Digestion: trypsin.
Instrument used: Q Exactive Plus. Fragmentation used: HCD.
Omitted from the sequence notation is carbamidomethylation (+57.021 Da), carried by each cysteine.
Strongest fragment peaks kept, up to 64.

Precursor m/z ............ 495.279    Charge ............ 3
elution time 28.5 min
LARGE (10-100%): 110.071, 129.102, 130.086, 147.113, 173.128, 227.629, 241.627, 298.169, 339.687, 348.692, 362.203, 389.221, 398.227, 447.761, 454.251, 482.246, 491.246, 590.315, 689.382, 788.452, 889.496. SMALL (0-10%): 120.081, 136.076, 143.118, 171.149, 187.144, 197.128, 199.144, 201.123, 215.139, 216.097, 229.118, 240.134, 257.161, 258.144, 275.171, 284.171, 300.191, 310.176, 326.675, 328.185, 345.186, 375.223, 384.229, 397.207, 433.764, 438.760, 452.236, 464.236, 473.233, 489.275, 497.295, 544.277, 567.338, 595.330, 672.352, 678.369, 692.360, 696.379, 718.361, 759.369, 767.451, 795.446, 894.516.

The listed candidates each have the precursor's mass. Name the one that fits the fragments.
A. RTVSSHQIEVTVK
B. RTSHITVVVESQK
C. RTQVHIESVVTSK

(B)

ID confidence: near certain, 99%
Annotation: 147.113: y1, 275.171: y2, 362.203: y3, 491.246: y4, 590.315: y5, 689.382: y6, 788.452: y7, 889.496: y8, 345.186: b3, 482.246: b4, 241.627: b4++, 595.330: b5, 298.169: b5++, 696.379: b6, 348.692: b6++, 795.446: b7, 398.227: b7++, 894.516: b8, 447.761: b8++, 497.295: b9++, 129.102: y1-H2O, 130.086: y1-NH3, 257.161: y2-H2O, 258.144: y2-NH3, 473.233: y4-H2O, 672.352: y6-NH3, 464.236: b4-H2O, 678.369: b6-H2O, 339.687: b6-H2O++, 389.221: b7-H2O++, 438.760: b8-H2O++, 454.251: a4, 567.338: a5, 767.451: a7, 489.275: parent-H2O+++, 171.149: VV-CO internal, 173.128: TV-CO internal, 187.144: IT-CO internal, 197.128: IT-H2O internal, 199.144: VV internal, 201.123: TV internal, 215.139: IT internal, 216.097: SQ internal, 229.118: VE internal, 300.191: TVV internal, 310.176: VVE-H2O internal, 328.185: VVE internal, 110.071: imm(H)